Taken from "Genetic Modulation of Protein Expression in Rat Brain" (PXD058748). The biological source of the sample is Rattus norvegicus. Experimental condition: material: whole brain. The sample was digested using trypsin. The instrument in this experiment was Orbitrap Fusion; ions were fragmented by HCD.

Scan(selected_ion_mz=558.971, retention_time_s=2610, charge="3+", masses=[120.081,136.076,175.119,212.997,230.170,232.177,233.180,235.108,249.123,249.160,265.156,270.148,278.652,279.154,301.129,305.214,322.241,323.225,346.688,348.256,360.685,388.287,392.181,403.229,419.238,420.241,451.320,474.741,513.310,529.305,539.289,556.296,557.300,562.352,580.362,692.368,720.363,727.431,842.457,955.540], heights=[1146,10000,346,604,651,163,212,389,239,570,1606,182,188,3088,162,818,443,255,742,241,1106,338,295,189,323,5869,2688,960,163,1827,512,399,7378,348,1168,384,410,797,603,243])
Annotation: y1 +K[TMTpro] (451.320) | y2 +E (580.362) | y3 +F (727.431) | y4 +D (842.457) | y5 +L (955.540) | b1 +[TMTpro]-D (420.241) | b2 +H (557.300) | b2^2+ (279.154) | b3 +Y (720.363) | b3^2+ (360.685) | b5^2+ +LD (474.741) | y2-18 (562.352) | b2-18 (539.289) | b2-18^2+ (270.148) | a2 (529.305) | a3 (692.368) | int HY (301.129) | int YLD (392.181) | F immonium (120.081) | Y immonium (136.076) | cleaved tag (305.214)
Candidates:
  [TMTpro]-DHYLDFEK[TMTpro] - 99%
PTMs: a TMTpro tag on the N-terminus and a TMTpro tag on K8
Chemical formula: C65[13C]14H117N13[15N]4O22
Calculated mass: 1673.8910 Da
Intensity explained: 83%
Bonds covered: 7 of 7
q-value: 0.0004
Protein match: Pleckstrin and Sec7 domain containing 3 (Psd3, A0A8I5Y8H6)
Organism: Rattus norvegicus
Order not shown by the fragments: none